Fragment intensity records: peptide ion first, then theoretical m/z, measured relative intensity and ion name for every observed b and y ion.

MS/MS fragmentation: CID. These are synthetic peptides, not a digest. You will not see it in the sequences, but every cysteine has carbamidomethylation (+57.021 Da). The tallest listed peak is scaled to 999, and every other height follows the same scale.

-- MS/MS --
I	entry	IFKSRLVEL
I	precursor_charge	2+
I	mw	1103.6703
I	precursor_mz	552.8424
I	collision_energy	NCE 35
|n|mz|Relative intensity|Annotation|
|:---|:---|:---|:---|
|1|261.145|190|y2|
|2|360.213|20|y3|
|3|373.240|20|b6 2+|
|4|389.255|20|b3|
|5|422.774|799|b7 2+|
|6|473.297|110|y4|
|7|476.287|30|b4|
|8|487.295|759|b8 2+|
|9|496.300|599|y8 2+|
|10|629.398|60|y5|
|11|632.388|50|b5|
|12|716.430|539|y6|
|13|745.472|90|b6|
|14|844.540|999|b7|
|15|973.583|50|b8|
|16|991.594|60|y8|

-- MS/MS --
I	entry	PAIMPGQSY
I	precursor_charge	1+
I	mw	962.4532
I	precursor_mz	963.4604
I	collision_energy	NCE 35
|n|mz|Relative intensity|Annotation|
|:---|:---|:---|:---|
|1|397.172|10|y3|
|2|413.222|30|b4|
|3|510.274|20|b5|
|4|551.246|999|y5|
|5|567.296|20|b6|
|6|682.286|280|y6|
|7|695.354|120|b7|
|8|782.387|120|b8|
|9|795.371|20|y7|

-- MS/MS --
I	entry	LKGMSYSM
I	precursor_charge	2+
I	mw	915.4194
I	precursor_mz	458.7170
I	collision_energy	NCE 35
|n|mz|Relative intensity|Annotation|
|:---|:---|:---|:---|
|1|150.058|250|y1|
|2|215.628|20|b4 2+|
|3|237.090|250|y2|
|4|242.186|160|b2|
|5|259.144|20|b5 2+|
|6|299.208|10|b3|
|7|384.191|130|b7 2+|
|8|400.154|110|y3|
|9|402.175|90|y7 2+|
|10|430.248|999|b4|
|11|487.186|140|y4|
|12|517.280|60|b5|
|13|675.248|280|y6|
|14|680.344|290|b6|
|15|767.376|490|b7|
|16|803.343|50|y7|

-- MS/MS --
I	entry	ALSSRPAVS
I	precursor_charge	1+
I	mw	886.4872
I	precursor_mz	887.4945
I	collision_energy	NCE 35
|n|mz|Relative intensity|Annotation|
|:---|:---|:---|:---|
|1|373.208|70|y4|
|2|515.294|509|b5|
|3|616.341|50|y6|
|4|683.383|110|b7|
|5|703.373|50|y7|
|6|782.452|999|b8|

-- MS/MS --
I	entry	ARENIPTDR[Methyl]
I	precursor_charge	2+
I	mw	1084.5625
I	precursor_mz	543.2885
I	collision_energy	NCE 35
|n|mz|Relative intensity|Annotation|
|:---|:---|:---|:---|
|1|189.135|400|y1|
|2|228.146|60|b2|
|3|304.162|20|y2|
|4|341.188|30|b6 2+|
|5|357.188|50|b3|
|6|391.711|10|b7 2+|
|7|405.209|30|y3|
|8|429.719|20|y7 2+|
|9|449.225|20|b8 2+|
|10|471.231|120|b4|
|11|502.262|579|y4|
|12|507.770|50|y8 2+|
|13|584.315|220|b5|
|14|615.346|70|y5|
|15|729.389|140|y6|
|16|782.416|40|b7|
|17|858.432|200|y7|
|18|897.442|999|b8|

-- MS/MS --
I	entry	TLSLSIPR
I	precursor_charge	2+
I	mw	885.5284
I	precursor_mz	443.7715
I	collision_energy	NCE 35
|n|mz|Relative intensity|Annotation|
|:---|:---|:---|:---|
|1|215.139|440|b2|
|2|272.172|110|y2|
|3|302.171|60|b3|
|4|336.706|30|y6 2+|
|5|385.256|300|y3|
|6|415.255|60|b4|
|7|472.288|210|y4|
|8|502.287|30|b5|
|9|585.372|100|y5|
|10|615.371|30|b6|
|11|672.404|999|y6|

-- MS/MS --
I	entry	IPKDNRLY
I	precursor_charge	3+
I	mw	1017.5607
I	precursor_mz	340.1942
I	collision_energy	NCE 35
|n|mz|Relative intensity|Annotation|
|:---|:---|:---|:---|
|1|404.719|30|y6 2+|
|2|419.251|20|b7 2+|
|3|453.246|999|y7 2+|
|4|454.266|370|b4|

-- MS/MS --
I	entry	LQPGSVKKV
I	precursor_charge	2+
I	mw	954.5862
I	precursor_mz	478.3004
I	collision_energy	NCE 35
|n|mz|Relative intensity|Annotation|
|:---|:---|:---|:---|
|1|242.150|360|b2|
|2|246.181|20|y2|
|3|357.729|110|y7 2+|
|4|419.761|30|b8 2+|
|5|421.758|10|y8 2+|
|6|714.451|999|y7|

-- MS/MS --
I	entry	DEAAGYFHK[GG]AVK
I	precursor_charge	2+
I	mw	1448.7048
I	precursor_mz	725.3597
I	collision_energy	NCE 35
|n|mz|Relative intensity|Annotation|
|:---|:---|:---|:---|
|1|245.077|110|b2|
|2|246.181|40|y2|
|3|316.114|200|b3|
|4|317.218|90|y3|
|5|387.151|50|b4|
|6|422.245|20|y6 2+|
|7|444.173|80|b5|
|8|446.185|30|b8 2+|
|9|503.777|50|y7 2+|
|10|532.288|270|y8 2+|
|11|559.356|200|y4|
|12|567.806|360|y9 2+|
|13|602.773|30|b10 2+|
|14|603.325|509|y10 2+|
|15|607.236|80|b6|
|16|652.307|140|b11 2+|
|17|667.846|999|y11 2+|
|18|696.415|549|y5|
|19|754.304|30|b7|
|20|843.484|390|y6|
|21|891.363|70|b8|
|22|1006.547|330|y7|
|23|1063.568|350|y8|
|24|1133.501|120|b9|
|25|1134.605|180|y9|
|26|1204.538|50|b10|
|27|1205.643|60|y10|
|28|1303.607|180|b11|

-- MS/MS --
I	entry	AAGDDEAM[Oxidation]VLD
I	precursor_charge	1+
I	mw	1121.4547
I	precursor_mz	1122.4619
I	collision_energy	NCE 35
|n|mz|Relative intensity|Annotation|
|:---|:---|:---|:---|
|1|430.157|10|b5|
|2|493.233|20|y4|
|3|559.199|30|b6|
|4|564.270|20|y5|
|5|630.237|60|b7|
|6|693.312|10|y6|
|7|777.272|160|b8|
|8|808.339|20|y7|
|9|876.340|699|b9|
|10|980.388|60|y9|
|11|989.424|999|b10|